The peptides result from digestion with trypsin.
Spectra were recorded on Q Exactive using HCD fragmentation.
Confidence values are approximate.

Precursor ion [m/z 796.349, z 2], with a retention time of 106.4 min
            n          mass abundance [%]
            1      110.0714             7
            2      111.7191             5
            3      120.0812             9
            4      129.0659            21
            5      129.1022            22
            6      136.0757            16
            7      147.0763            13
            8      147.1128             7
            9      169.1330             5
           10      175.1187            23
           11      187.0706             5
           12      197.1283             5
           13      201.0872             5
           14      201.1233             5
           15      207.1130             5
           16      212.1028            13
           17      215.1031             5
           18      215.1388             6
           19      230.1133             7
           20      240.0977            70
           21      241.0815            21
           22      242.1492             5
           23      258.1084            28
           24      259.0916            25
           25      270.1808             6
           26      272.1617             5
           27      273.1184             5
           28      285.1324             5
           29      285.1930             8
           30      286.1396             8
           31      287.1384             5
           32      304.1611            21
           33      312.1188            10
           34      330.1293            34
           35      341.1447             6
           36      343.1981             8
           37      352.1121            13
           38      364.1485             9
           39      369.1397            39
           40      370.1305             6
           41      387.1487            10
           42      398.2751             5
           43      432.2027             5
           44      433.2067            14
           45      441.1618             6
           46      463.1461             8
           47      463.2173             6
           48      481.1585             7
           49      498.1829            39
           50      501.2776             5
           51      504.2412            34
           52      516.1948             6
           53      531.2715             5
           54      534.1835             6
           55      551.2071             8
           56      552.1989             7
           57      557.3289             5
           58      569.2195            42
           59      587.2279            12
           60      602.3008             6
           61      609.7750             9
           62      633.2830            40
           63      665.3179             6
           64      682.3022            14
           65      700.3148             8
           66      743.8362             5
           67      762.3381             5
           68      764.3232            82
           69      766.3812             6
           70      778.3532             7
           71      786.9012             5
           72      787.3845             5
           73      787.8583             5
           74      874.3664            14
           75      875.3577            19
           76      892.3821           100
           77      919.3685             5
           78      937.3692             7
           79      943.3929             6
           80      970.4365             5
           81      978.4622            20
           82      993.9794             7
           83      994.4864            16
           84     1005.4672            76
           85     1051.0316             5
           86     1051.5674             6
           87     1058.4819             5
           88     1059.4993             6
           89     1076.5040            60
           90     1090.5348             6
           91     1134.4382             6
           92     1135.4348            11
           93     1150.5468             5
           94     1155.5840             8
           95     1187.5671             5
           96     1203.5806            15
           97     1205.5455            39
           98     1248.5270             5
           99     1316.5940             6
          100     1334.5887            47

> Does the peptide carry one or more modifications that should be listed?
No, there is none to report.

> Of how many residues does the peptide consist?
Residues: 13.

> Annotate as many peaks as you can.
175.1187	y1
304.1611	y2
433.2067	y3
504.2412	y4
633.2830	y5
764.3232	y6
892.3821	y7
1005.4672	y8
1076.5040	y9
1205.5455	y10
1334.5887	y11
258.1084	b2
387.1487	b3
516.1948	b4
587.2279	b5
700.3148	b6
287.1384	y2-NH3
874.3664	y7-H2O
875.3577	y7-NH3
240.0977	b2-H2O
241.0815	b2-NH3
369.1397	b3-H2O
498.1829	b4-H2O
569.2195	b5-H2O
682.3022	b6-H2O
230.1133	a2
201.0872	internal EA
242.1492	internal LQ
259.0916	internal EE
312.1188	internal EEA-H2O
330.1293	internal EEA

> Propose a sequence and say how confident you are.
EQEEALQMEAEER (high)